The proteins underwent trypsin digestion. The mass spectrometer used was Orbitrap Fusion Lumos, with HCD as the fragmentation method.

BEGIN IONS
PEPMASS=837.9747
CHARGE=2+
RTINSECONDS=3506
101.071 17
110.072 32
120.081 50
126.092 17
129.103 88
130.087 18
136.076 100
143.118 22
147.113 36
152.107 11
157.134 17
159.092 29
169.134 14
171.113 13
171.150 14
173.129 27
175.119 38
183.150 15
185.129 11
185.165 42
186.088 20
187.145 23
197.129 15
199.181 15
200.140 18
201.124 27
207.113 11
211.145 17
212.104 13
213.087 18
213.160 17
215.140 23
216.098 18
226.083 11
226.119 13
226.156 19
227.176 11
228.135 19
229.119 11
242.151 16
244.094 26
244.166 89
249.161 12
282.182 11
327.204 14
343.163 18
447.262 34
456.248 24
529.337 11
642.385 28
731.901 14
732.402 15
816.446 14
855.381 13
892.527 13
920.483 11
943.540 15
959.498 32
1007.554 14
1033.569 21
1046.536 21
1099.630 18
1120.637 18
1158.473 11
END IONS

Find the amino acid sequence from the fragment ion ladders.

The precursor is at m/z 837.9747, its charge is 2+, and its neutral mass is 1673.935 Da.

y series, reading in from the C-terminus, initial value water plus a proton (19.018):
y1 147.113: +128.095 = K
y2 244.166: +97.053 = P
y(n) 642.385: +398.219 = a gap, left open
y(n) 892.527: +250.142 = a gap that may be H + L/I (this step gives no order)
y(n) 1007.554: +115.027 = D
y(n) 1120.637: +113.083 = L/I
From: last y ion; to: whole peptide (MH+); difference: 554.31 = a gap, left open

In the b series, reading runs from the N-terminus and begins at a proton (1.007):
b2 213.160: +212.153 = a gap that may be L/I + V (this step gives no order)
b3 327.204: +114.044 = N
b4 456.248: +129.044 = E
b(n) 920.483: +464.235 = a gap, left open
b(n) 1033.569: +113.086 = L/I

b 456.248 plus y 1120.637 differs from the neutral mass plus two protons by 99.06 = V
b 920.483 plus y 892.527 differs from the neutral mass plus two protons by 137.06 = H

Sequence with mass gaps: <212.153>NEVLDHL<398.219>PK. Read L as L or I.

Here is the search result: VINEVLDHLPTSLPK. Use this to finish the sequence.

212.153: VI, 212.152 by calculation
398.219: PTSL, 398.217 by calculation
The whole peptide comes to 1673.935 Da, against 1673.935 measured.

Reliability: 0.99
Peak assignments: imm. H at 110.072; y1-18 at 129.103; y1-17 at 130.087; y1 at 147.113; a2 at 185.165; b2 at 213.160; y2-18 at 226.156; y2 at 244.166; b3 at 327.204; NEV internal at 343.163; b4 at 456.248; y6 at 642.385; y13(2+) at 731.901; y13(2+) M+1 at 732.402; y8 at 892.527; b8 at 920.483; y9 at 1007.554; b9 at 1033.569; y10 at 1120.637